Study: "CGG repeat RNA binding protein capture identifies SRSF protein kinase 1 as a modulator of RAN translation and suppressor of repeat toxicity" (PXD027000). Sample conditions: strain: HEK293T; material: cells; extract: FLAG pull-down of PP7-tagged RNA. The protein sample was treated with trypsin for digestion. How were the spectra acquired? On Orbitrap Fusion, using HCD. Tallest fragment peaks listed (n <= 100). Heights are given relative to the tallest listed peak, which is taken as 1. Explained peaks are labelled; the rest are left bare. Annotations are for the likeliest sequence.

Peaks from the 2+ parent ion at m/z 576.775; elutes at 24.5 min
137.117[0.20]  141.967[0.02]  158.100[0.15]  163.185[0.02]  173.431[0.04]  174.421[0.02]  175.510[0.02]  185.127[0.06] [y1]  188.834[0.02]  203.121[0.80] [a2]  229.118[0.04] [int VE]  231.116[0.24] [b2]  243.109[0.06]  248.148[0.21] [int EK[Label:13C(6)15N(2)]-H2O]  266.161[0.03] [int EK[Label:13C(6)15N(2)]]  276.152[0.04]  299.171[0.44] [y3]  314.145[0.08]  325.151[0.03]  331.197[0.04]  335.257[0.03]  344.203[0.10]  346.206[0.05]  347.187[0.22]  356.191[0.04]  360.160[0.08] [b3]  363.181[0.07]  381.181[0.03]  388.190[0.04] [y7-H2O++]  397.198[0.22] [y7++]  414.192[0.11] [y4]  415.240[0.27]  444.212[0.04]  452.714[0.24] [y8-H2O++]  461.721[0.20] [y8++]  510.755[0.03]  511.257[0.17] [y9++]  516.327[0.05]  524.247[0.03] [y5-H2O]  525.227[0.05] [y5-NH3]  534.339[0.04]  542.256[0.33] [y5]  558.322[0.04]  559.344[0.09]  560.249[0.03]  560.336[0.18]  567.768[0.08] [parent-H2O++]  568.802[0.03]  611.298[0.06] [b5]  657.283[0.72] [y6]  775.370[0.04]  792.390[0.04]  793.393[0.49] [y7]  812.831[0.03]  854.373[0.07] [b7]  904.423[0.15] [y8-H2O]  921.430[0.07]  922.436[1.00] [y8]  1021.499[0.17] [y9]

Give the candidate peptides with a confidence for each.
* MVEK[Label:13C(6)15N(2)]DQDGGR[Label:13C(6)15N(4)] (99%)

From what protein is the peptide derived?
Small ribosomal subunit protein eS19 (RPS19, P39019), residues 112 to 121.

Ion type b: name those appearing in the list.
b2, b3, b5 and b7.

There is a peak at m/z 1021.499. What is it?
It is y9 at m/z 1021.499: the last 9 residues (VEKDQDGGR), charge 1+.

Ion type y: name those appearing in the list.
y1, y3, y4, y5, y6, y7, y8 and y9.